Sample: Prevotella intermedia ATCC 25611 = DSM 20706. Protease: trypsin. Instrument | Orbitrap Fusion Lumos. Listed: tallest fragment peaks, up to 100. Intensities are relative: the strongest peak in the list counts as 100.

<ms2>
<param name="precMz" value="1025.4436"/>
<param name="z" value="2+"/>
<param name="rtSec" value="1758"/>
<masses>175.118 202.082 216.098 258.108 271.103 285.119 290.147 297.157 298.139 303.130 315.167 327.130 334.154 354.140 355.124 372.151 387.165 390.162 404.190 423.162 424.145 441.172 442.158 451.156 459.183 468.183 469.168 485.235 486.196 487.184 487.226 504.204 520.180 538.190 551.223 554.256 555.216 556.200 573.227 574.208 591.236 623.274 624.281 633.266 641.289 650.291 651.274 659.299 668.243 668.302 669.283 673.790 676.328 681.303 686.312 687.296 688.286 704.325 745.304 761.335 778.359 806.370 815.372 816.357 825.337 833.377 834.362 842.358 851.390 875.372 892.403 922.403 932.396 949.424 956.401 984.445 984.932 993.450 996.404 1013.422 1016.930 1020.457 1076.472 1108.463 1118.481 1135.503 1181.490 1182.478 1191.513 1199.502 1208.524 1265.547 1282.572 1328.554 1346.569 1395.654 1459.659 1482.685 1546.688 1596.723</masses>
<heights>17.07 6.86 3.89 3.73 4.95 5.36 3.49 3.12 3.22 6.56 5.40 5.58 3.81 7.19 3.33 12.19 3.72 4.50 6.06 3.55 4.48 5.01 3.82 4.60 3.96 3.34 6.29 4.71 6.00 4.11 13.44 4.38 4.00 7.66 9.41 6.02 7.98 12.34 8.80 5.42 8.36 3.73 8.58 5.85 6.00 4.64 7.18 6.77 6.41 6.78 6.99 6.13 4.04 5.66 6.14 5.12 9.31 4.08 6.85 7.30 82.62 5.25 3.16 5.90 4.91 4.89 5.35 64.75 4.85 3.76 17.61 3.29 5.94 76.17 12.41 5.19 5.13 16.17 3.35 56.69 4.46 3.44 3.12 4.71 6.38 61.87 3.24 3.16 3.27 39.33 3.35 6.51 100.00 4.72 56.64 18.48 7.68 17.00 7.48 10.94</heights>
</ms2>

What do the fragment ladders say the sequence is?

Precursor neutral mass is 2048.873 Da (m/z 1025.4436, charge state 2+).

From a start of water plus a proton (19.018), the y ions read from the C-terminal end:
y1 175.118: +156.100 = R
y2 290.147: +115.029 = D
y3 404.190: +114.043 = N
y4 551.223: +147.033 = M(+15.99)
y5 688.286: +137.063 = H
y6 745.304: +57.018 = G
y7 842.358: +97.054 = P
y8 956.401: +114.043 = N
y9 1013.422: +57.021 = G
y10 1199.502: +186.080 = W
y11 1346.569: +147.067 = F
y12 1459.659: +113.090 = L/I
y13 1546.688: +87.029 = S
The whole peptide (MH+) lies 503.19 above the last y ion, matching unidentified residues

b-ion series, N-terminus onward, starting at 1.007 (a proton):
b? 202.082: +201.075 = tentatively N + S, order unknown
b? 390.162: +188.080 = tentatively G + M, or S + T, order unknown
b? 504.204: +114.042 = N
b? 591.236: +87.032 = S
b? 704.325: +113.089 = L/I
b? 851.390: +147.065 = F
b? 1208.524: +357.134 = unidentified residues

These steps get as far as [201.075][188.080]NSLFWGNPGHM[Oxidation]NDR, leaving the gaps open. I and L are not distinguished.

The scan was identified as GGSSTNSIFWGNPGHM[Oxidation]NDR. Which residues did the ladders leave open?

- GGS: calculated 201.075, observed 201.075
- ST: calculated 188.080, observed 188.080
The whole peptide comes to 2048.876 Da, against 2048.873 measured.

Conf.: confident, 99%
Matched peaks: 175.118 y1, 202.082 b3, 271.103 b4-H2O, 285.119 internal-STN-H2O, 290.147 y2, 297.157 internal-NSI-H2O, 303.130 internal-STN, 315.167 internal-NSI, 372.151 b5-H2O, 387.165 y3-NH3, 390.162 b5, 404.190 y3, 486.196 b6-H2O, 487.184 b6-NH3, 487.226 y4-CH4SO, 504.204 b6, 551.223 y4, 573.227 b7-H2O, 574.208 b7-NH3, 591.236 b7, 624.281 y5-CH4SO, 668.243 internal-PGHM[Oxidation]ND, 673.790 y11^2, 676.328 a8, 681.303 y6-CH4SO, 686.312 b8-H2O, 687.296 b8-NH3, 688.286 y5, 704.325 b8, 745.304 y6, 778.359 y7-CH4SO, 825.337 y7-NH3, 833.377 b9-H2O, 834.362 b9-NH3, 842.358 y7, 851.390 b9, 892.403 y8-CH4SO, 949.424 y9-CH4SO, 956.401 y8, 993.450 precursor-CH4SO^2, 996.404 y9-NH3, 1013.422 y9, 1016.930 precursor-NH3^2, 1076.472 b11-H2O, 1135.503 y10-CH4SO, 1181.490 y10-H2O, 1182.478 y10-NH3, 1191.513 b12-NH3, 1199.502 y10, 1208.524 b12, 1282.572 y11-CH4SO, 1328.554 y11-H2O, 1346.569 y11, 1395.654 y12-CH4SO, 1459.659 y12, 1482.685 y13-CH4SO, 1546.688 y13, 1596.723 y14-CH4SO